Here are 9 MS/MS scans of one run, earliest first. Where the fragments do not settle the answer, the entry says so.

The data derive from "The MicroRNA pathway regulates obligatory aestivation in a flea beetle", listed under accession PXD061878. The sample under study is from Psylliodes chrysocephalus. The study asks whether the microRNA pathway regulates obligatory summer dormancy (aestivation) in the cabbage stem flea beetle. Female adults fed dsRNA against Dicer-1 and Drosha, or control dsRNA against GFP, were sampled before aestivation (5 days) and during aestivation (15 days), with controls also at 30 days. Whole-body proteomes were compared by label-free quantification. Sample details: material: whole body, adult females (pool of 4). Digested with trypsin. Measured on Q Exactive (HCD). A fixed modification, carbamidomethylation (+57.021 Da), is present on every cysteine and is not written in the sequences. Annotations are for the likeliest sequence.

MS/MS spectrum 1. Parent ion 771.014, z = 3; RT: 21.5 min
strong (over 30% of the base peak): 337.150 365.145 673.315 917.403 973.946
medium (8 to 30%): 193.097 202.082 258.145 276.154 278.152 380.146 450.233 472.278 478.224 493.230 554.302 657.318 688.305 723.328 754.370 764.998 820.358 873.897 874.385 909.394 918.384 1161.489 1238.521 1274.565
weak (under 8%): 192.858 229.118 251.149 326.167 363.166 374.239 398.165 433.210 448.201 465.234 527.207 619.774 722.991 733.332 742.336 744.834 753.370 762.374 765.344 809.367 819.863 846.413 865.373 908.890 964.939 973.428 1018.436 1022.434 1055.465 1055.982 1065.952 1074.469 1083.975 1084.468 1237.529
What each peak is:
276.154 → y2+ +EK
448.201 → y4+ +GD
673.315 → y6+ +PQ
973.428 → y9+ +QGD
1238.521 → y11+ +HQ
619.774 → y11++
688.305 → y12++ +H
744.834 → y13++ +L
809.367 → y14++ +E
873.897 → y15++ +E
917.403 → y16++ +S
973.946 → y17++ +L
1055.465 → y18++ +Y
1083.975 → y19++ +G
722.991 → y19+++
202.082 → b3+ +SGG
365.145 → b4+ +Y
478.224 → b5+ +L
819.863 → b15++
1018.436 → b19++
258.145 → y2-H2O+
1084.468 → y10-NH3+
865.373 → y15-NH3++
908.890 → y16-NH3++
964.939 → y17-H2O++
1074.469 → b20-NH3++
337.150 → a4+
450.233 → a5+
764.998 → parent-H2O+++
765.344 → parent-NH3+++
251.149 → LH internal
398.165 → QGDP internal
493.230 → YLSE internal
527.207 → PQGDE internal
723.328 → y19+++ isotope
909.394 → y16-NH3++ isotope
Top hit: SGGYLSEELHHQQGDPQGDEK
Estimated probability: 0.99
Other possibilities: none close

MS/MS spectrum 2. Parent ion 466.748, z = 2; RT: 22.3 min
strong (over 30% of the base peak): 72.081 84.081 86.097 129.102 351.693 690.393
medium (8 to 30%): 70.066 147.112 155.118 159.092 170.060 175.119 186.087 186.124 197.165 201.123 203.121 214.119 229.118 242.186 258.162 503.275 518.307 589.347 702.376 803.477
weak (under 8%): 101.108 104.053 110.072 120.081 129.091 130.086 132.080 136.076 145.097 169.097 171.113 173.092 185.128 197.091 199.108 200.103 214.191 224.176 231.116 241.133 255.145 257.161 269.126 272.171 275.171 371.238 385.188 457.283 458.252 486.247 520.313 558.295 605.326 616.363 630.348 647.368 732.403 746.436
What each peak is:
147.112 → y1+ +K
275.171 → y2+ +Q
503.275 → y4+ +LD
616.363 → y5+ +I
186.087 → b2+ +AN
129.102 → y1-H2O+
130.086 → y1-NH3+
257.161 → y2-H2O+
84.081 → K-NH3 immonium
86.097 → L/I immonium
101.108 → K immonium
104.053 → M immonium
Top hit: ANMILDQK
Estimated probability: 0.90
Other possibilities: none close
Probable second peptide in the scan: KITAFVPR [z=2] - y1+ 175.119, b2+ 242.186, y2+ 272.171, y3+ 371.238, y4+ 518.307, y5+ 589.347, y6+ 690.393, y7+ 803.477

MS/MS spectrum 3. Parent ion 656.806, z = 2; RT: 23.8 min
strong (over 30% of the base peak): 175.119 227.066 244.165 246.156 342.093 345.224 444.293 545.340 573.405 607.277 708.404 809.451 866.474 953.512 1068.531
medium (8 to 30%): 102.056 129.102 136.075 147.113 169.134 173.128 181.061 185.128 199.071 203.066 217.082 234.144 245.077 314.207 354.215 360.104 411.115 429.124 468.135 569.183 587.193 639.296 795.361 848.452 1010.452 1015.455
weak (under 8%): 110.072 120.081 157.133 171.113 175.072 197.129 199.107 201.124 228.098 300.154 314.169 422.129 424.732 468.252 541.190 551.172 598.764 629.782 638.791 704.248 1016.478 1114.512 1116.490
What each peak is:
175.119 → y1+ +R
246.156 → y2+ +A
345.224 → y3+ +V
444.293 → y4+ +V
545.340 → y5+ +T
708.404 → y6+ +Y
809.451 → y7+ +T
866.474 → y8+ +G
953.512 → y9+ +S
1068.531 → y10+ +D
245.077 → b2+ +ED
360.104 → b3+ +D
424.732 → y8-H2O++
468.252 → y9-H2O++
227.066 → b2-H2O+
342.093 → b3-H2O+
429.124 → b4-H2O+
587.193 → b6-H2O+
102.056 → a1+
217.082 → a2+
171.113 → VA internal
173.128 → TV-CO internal
175.072 → DS-CO internal
201.124 → TV internal
203.066 → DS internal
136.075 → Y immonium
Top hit: EDDSGTYTVVAR
Estimated probability: 0.99
Other possibilities: none close

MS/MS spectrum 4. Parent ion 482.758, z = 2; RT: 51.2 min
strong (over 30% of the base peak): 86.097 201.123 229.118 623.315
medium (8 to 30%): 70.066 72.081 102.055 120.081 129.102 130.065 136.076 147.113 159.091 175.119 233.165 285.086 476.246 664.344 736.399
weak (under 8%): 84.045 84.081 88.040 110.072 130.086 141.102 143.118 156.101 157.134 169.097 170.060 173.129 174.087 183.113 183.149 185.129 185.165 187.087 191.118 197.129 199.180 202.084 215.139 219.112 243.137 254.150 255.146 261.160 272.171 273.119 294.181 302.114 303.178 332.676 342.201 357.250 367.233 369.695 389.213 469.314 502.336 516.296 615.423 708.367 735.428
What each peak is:
175.119 → y1+ +R
389.213 → y3+ +VD
476.246 → y4+ +S
623.315 → y5+ +F
736.399 → y6+ +L
229.118 → b2+ +DI
342.201 → b3+ +L
273.119 → y2-NH3+
88.040 → a1+
201.123 → a2+
233.165 → LF-CO internal
261.160 → LF internal
72.081 → V immonium
86.097 → L/I immonium
120.081 → F immonium
Top hit: DILFSVDR
Estimated probability: 0.98
Other possibilities: none close

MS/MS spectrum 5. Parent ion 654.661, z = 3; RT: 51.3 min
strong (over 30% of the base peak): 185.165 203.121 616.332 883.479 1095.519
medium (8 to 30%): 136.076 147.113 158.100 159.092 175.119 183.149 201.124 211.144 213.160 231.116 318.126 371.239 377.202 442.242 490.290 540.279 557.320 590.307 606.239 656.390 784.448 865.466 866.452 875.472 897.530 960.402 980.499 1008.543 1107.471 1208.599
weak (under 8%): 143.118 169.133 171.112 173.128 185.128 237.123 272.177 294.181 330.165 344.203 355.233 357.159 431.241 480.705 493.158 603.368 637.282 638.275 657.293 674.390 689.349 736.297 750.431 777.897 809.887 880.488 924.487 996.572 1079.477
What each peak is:
147.113 → y1+ +K
294.181 → y2+ +F
431.241 → y3+ +H
883.479 → y7+
442.242 → y7++
996.572 → y8+ +I
809.887 → y14++
231.116 → b2+ +MV
344.203 → b3+ +I
1079.477 → b10+
866.452 → y7-NH3+
203.121 → a2+
590.307 → PQNLH internal
Top hit: MVIAM(+15.99)ESGMIPQNLHFK
Estimated probability: 0.60
Other possibilities: MVIAMESGM(+15.99)IPQNLHFK (confidence 0.30)
Probable second peptide in the scan: VIDDDFILTEK [z=2] - b2+ 213.160, y3+ 377.202, y4+ 490.290, y5+ 603.368, y7+ 865.466, y8+ 980.499, y9+ 1095.519, y10+ 1208.599

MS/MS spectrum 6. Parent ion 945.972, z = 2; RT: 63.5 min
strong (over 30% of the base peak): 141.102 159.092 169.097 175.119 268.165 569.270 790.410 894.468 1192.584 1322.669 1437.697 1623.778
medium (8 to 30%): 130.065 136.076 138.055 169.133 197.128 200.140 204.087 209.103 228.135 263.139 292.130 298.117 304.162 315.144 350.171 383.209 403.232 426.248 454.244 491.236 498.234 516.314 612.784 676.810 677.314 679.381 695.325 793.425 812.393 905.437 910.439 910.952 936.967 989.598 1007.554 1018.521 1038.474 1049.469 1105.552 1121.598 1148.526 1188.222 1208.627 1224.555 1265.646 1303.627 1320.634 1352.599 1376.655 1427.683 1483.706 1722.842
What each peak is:
175.119 → y1+ +R
304.162 → y2+ +E
403.232 → y3+ +V
516.314 → y4+ +L
679.381 → y5+ +Y
793.425 → y6+ +N
894.468 → y7+ +T
1007.554 → y8+ +I
1121.598 → y9+ +N
1208.627 → y10+ +S
1265.646 → y11+ +G
1322.669 → y12+ +G
1437.697 → y13+ +D
1623.778 → y14+ +W
812.393 → y14++
1722.842 → y15+ +V
169.097 → b2+ +AP
268.165 → b3+ +V
454.244 → b4+ +W
569.270 → b5+ +D
141.102 → a2+
426.248 → a4+
936.967 → parent-H2O++
169.133 → PV-CO internal
197.128 → PV internal
200.140 → NI-CO internal
228.135 → NI internal
383.209 → PVW internal
498.234 → PVWD internal
136.076 → Y immonium
159.092 → W immonium
Top hit: APVWDGGSNITNYLVER
Estimated probability: 0.99
Other possibilities: none close

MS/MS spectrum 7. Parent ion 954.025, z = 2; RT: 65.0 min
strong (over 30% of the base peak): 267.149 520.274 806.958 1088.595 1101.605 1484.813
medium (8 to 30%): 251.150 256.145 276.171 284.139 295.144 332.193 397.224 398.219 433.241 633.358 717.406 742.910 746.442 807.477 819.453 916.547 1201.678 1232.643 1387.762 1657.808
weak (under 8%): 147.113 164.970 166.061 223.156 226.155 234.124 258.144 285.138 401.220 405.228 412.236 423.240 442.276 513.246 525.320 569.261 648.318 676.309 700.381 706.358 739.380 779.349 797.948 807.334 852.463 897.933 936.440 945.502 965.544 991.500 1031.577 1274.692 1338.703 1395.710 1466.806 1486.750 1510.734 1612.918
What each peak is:
147.113 → y1+ +K
332.193 → y3+ +GQ
433.241 → y4+ +T
520.274 → y5+ +S
633.358 → y6+ +I
746.442 → y7+ +L
916.547 → y9+ +GL
1031.577 → y10+ +D
1088.595 → y11+ +G
1201.678 → y12+ +L
1484.813 → y14+ +PW
742.910 → y14++
1612.918 → y15+ +K
806.958 → y15++
295.144 → b2+ +FF
423.240 → b3+ +K
819.453 → b6+ +PWL
991.500 → b8+ +GD
1274.692 → b11+ +GLL
258.144 → y2-NH3+
1466.806 → y14-H2O+
797.948 → y15-H2O++
405.228 → b3-H2O+
267.149 → a2+
226.155 → KP internal
256.145 → PW-CO internal
276.171 → FK internal
284.139 → PW internal
397.224 → PWL internal
412.236 → KPW internal
525.320 → KPWL internal
Top hit: FFKPWLGDGLLISTGQK
Estimated probability: 0.99
Other possibilities: none close

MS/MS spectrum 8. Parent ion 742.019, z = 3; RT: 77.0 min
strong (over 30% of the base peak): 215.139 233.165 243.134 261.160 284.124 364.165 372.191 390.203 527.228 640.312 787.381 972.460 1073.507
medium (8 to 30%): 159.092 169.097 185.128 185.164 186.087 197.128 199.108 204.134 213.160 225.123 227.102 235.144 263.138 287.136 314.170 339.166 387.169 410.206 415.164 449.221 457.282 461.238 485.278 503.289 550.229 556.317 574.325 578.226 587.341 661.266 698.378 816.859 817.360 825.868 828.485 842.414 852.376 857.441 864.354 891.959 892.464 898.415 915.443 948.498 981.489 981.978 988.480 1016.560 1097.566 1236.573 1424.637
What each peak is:
204.134 → y2+ +GK
364.165 → y3+ +C
527.228 → y4+ +Y
640.312 → y5+ +L
787.381 → y6+ +F
915.443 → y7+ +Q
972.460 → y8+ +G
1073.507 → y9+ +T
1236.573 → y10+ +Y
1424.637 → y12+ +GM
825.868 → y14++ +PE
243.134 → b2+ +EL
390.203 → b3+ +F
503.289 → b4+ +I
574.325 → b5+ +A
857.441 → b8+ +PEG
988.480 → b9+ +M
898.415 → y7-NH3+
816.859 → y14-H2O++
817.360 → y14-NH3++
852.376 → y15-H2O++
225.123 → b2-H2O+
372.191 → b3-H2O+
485.278 → b4-H2O+
556.317 → b5-H2O+
215.139 → a2+
169.097 → AP internal
185.128 → IA internal
186.087 → GQ internal
199.108 → PE-CO internal
227.102 → PE internal
233.165 → LF-CO internal
261.160 → LF internal
284.124 → PEG internal
287.136 → TGQ internal
415.164 → PEGM internal
578.226 → PEGMY internal
Top hit: ELFIAPEGMYTGQFLYCGK
Estimated probability: 0.99
Other possibilities: none close

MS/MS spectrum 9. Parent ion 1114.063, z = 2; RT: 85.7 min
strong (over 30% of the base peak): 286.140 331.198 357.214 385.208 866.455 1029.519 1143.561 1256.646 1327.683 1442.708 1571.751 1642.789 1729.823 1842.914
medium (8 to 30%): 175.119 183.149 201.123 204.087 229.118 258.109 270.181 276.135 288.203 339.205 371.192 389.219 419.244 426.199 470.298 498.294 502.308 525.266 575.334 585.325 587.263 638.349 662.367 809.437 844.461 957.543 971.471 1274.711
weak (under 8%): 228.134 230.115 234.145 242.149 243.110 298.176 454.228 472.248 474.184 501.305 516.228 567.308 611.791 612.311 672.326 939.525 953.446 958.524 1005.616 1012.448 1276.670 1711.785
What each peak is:
175.119 → y1+ +R
288.203 → y2+ +L
419.244 → y3+ +M
575.334 → y5+ +GV
662.367 → y6+ +S
809.437 → y7+ +F
866.455 → y8+ +G
1029.519 → y9+ +Y
1143.561 → y10+ +N
1256.646 → y11+ +L
1327.683 → y12+ +A
1442.708 → y13+ +D
1571.751 → y14+ +E
1642.789 → y15+ +A
1729.823 → y16+ +S
1842.914 → y17+ +I
229.118 → b2+ +DI
286.140 → b3+ +G
385.208 → b4+ +V
498.294 → b5+ +I
585.325 → b6+ +S
971.471 → b10+
638.349 → b7-H2O+
201.123 → a2+
357.214 → a4+
470.298 → a5+
228.134 → LN internal
270.181 → IGV internal
Top hit: DIGVISAEDALNYGFSGVMLR
Estimated probability: 0.99
Other possibilities: none close